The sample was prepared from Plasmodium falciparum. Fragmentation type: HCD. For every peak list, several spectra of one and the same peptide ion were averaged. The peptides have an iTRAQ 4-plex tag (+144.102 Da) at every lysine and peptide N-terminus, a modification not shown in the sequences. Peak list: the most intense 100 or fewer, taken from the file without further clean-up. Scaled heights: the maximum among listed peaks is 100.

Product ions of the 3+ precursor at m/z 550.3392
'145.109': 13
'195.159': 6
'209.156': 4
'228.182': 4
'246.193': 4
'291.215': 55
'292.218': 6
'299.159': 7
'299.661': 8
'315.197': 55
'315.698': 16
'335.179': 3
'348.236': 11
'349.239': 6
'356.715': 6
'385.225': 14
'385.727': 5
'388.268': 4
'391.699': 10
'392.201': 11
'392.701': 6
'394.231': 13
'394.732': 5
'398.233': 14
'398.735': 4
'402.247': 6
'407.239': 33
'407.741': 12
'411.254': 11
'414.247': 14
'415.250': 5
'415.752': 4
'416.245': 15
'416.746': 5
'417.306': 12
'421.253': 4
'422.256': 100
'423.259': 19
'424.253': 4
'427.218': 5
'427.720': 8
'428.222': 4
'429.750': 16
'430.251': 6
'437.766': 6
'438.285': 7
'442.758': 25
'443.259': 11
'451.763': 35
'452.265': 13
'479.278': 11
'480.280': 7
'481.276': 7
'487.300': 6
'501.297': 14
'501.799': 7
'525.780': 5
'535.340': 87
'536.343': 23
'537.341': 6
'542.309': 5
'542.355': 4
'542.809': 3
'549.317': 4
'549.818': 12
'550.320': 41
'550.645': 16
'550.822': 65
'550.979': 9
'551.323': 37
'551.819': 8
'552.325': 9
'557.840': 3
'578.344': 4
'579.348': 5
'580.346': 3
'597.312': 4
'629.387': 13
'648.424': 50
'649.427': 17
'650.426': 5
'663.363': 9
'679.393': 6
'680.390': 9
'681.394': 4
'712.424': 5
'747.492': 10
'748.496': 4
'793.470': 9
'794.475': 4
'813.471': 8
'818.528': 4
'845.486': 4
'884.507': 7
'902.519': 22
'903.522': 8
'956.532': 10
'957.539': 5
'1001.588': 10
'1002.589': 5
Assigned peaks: {"145.109": "whole tag", "209.156": "b1 2+", "291.215": "y1", "292.218": "y1 M+1", "315.197": "b3 2+", "315.698": "b3 2+ M+1", "356.715": "b4-H2O 2+", "407.239": "b5-H2O 2+", "407.741": "b5-H2O 2+ M+1", "416.245": "b5 2+", "416.746": "b5 2+ M+1", "417.306": "b1", "422.256": "y2", "423.259": "y2 M+1", "442.758": "b6-H2O 2+", "443.259": "b6-H2O 2+ M+1", "451.763": "b6 2+", "452.265": "b6 2+ M+1", "501.297": "b7 2+", "501.799": "b7 2+ M+1", "535.340": "y3", "536.343": "y3 M+1", "537.341": "y3 M+2", "557.840": "b8 2+", "629.387": "b3", "648.424": "y4", "649.427": "y4 M+1", "650.426": "y4 M+2", "712.424": "b4-H2O", "747.492": "y5", "748.496": "y5 M+1", "813.471": "b5-H2O", "818.528": "y6", "884.507": "b6-H2O", "902.519": "b6", "903.522": "b6 M+1", "1001.588": "b7", "1002.589": "b7 M+1"}
Putative peptide: KPDTTAVIIMK
ID confidence: high, 99%
Modified residues: only the fixed ones; Elemental formula: C66[13C]9H133N16[15N]3O19S; Intensity explained: 57%; Bond coverage: 8 of 10; Order not fixed by the main ion series: P2-D3